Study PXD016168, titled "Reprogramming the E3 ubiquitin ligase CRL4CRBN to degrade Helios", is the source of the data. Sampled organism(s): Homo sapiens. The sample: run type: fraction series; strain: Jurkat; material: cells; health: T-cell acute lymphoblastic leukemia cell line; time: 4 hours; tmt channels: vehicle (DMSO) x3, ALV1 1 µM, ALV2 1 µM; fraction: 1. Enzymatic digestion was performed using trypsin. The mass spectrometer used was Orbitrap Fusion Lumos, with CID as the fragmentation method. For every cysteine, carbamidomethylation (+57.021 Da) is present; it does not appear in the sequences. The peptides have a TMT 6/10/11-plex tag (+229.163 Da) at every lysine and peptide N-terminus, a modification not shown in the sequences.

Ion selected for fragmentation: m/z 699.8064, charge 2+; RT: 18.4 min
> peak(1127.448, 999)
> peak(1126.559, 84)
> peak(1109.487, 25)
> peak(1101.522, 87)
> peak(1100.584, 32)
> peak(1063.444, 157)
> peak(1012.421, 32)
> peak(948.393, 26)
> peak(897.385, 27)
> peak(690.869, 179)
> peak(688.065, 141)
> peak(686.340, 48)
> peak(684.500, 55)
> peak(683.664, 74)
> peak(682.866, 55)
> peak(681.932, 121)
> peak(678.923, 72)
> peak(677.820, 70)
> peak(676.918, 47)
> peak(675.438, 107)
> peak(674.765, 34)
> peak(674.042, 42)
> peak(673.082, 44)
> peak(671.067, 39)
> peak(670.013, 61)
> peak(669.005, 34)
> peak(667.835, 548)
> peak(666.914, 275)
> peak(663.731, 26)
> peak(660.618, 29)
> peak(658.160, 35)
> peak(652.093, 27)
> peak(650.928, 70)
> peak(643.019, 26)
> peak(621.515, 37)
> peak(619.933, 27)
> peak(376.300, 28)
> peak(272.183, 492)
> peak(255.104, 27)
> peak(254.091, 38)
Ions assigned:
- b5+, 897.39
- b6+, 1012.42
- b7-CH4SO+, 1063.44
- b7+, 1127.45
Peptide call: M[Oxidation]EDFEDDPR - 0.90
Monoisotopic mass: 1397.5972 Da | Error: +0.7 ppm | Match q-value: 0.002 | Source protein: WD repeat-containing protein 13 (WDR13, Q9H1Z4) | Protein positions: 93-101 | Protein's organism: Homo sapiens | Neutral mass: 1397.598 Da